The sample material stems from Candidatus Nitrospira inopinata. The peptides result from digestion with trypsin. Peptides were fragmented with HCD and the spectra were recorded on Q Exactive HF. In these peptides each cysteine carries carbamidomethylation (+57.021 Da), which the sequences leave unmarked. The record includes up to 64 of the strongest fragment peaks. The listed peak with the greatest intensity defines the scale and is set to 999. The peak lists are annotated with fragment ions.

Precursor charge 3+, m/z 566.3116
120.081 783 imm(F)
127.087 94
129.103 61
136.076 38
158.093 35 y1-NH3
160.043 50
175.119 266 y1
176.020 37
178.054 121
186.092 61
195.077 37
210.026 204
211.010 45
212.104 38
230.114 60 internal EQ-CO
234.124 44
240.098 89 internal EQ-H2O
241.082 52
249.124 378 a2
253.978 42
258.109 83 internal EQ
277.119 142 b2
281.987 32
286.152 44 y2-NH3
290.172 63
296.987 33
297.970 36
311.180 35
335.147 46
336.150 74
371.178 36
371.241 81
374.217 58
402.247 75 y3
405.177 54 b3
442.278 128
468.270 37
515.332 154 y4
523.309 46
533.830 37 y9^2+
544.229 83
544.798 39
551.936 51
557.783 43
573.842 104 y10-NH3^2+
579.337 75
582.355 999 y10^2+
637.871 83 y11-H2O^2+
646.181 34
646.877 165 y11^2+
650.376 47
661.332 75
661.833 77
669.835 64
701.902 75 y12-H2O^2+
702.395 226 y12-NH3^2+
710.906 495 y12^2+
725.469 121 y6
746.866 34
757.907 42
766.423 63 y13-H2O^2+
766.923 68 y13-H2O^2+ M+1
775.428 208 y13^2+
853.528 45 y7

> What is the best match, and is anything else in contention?
  FEQEPGRQPIIVQR (confidence 99%)